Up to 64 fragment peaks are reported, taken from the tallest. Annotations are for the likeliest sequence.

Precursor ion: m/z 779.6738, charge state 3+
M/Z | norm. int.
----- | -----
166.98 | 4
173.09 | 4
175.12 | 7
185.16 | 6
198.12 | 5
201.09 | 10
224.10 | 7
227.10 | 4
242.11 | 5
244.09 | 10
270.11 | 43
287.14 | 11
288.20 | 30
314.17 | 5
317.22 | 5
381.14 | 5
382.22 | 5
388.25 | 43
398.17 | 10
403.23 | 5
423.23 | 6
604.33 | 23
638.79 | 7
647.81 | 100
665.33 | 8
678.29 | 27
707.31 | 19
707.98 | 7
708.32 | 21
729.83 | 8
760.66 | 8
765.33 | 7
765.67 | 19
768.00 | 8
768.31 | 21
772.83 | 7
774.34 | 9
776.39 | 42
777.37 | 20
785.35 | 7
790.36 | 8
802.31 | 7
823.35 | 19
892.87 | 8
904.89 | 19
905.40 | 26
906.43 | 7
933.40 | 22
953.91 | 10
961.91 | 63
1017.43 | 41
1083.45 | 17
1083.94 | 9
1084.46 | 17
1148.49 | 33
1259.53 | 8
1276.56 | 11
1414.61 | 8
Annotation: y(3) +GLK at 317.22 | y(4) +A at 388.25 | y(6) +TD at 604.33 | y(8) +GD at 776.39 | y(9) +E at 905.40 | y(11) +DQ at 1148.49 | y(12) +Q at 1276.56 | y(12)(2+) at 638.79 | y(13)(2+) +H at 707.31 | y(14)(2+) +M at 772.83 | y(15)(2+) +T at 823.35 | y(16)(2+) +Y at 904.89 | y(17)(2+) +G at 933.40 | y(18)(2+) +G at 961.91 | y(20)(2+) +DQ at 1083.45 | b(2) +(carb)-KD at 287.14 | y(12)-NH3 at 1259.53 | y(19)-NH3(2+) at 1017.43 | b(2)-NH3 at 270.11 | b(3)-NH3 at 398.17 | b(12)-H2O at 1414.61 | int(DQ) at 244.09
Likeliest peptide: (carb)-KDQGGYTMHQDQEGDTDAGLK (almost certain)
PTMs: carbamylation on the N-terminus; Formula: C94H145N29O39S; Calculated mass: 2335.9975 Da; Precursor error: +0.9 ppm; Precursor neutral mass: 2336.000 Da; Residues the ladder does not order: D11-Q12, G14-D15, T16-D17, G19-K21

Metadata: Material from Homo sapiens was analysed. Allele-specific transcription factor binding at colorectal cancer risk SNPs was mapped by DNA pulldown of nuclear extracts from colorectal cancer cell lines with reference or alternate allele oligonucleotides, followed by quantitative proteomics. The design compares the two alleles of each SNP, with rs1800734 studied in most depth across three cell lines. Conditions of this sample: strain: LoVo. The peptides come from proteins digested with trypsin. Fragmentation mode: HCD.